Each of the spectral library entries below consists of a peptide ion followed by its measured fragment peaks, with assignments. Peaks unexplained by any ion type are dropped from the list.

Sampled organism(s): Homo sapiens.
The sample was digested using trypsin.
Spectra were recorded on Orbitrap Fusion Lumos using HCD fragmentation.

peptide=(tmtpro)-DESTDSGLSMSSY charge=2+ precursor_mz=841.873
147.076 13 int SS-28
175.071 9 int SS
182.081 22 y1
191.085 11 int SM-28
219.080 10 int SM
269.113 19 y2
420.242 10 b1
549.284 13 b2
636.317 15 b3
737.364 13 b4
852.391 47 b5
939.423 23 b6
978.434 18 b7-18
996.444 100 b7
1081.533 16 a8
1109.528 37 b8
1178.548 44 b9-18
1196.559 23 b9
Assignment confidence: very high, 99%

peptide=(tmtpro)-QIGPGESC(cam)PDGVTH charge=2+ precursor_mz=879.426
110.071 26 imm(H)
156.077 100 y1
239.114 37 y2-18
257.124 99 y2
270.108 20 int PDG
405.277 11 a1
413.214 30 y4
433.273 72 b1
470.224 9 int PDGVT
518.363 11 a2
546.357 52 b2
603.379 40 b3
625.293 31 y6
757.454 10 b5
785.323 8 y7
870.422 18 parent-18^2
872.356 12 y8
886.495 41 b6
973.527 19 b7
1105.562 22 a8
1115.544 13 b8-18
1133.557 60 b8
1155.473 13 y11
1212.494 21 y12
1325.577 13 y13
1345.636 26 b10
1402.658 26 b11
1473.729 14 a12
1501.726 24 b12
Assignment confidence: very high, 99%

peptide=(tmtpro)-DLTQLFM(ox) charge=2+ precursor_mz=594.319
120.081 30 imm(F)
166.053 74 y1
233.165 4 int LF-28
249.123 22 y2-64
261.160 2 int LF
295.111 2 y2-18
305.214 2 cleaved tag
313.122 55 y2
420.242 25 b1
426.206 3 y3
505.331 2 a2
533.326 27 b2
606.379 3 a3
616.363 23 b3-18
634.373 29 b3
734.437 16 a4
744.421 17 b4-18
762.431 100 b4
847.520 11 a5
857.504 2 b5-18
858.490 2 b5-17
875.515 38 b5
994.589 3 a6
1022.583 5 b6
Assignment confidence: very high, 99%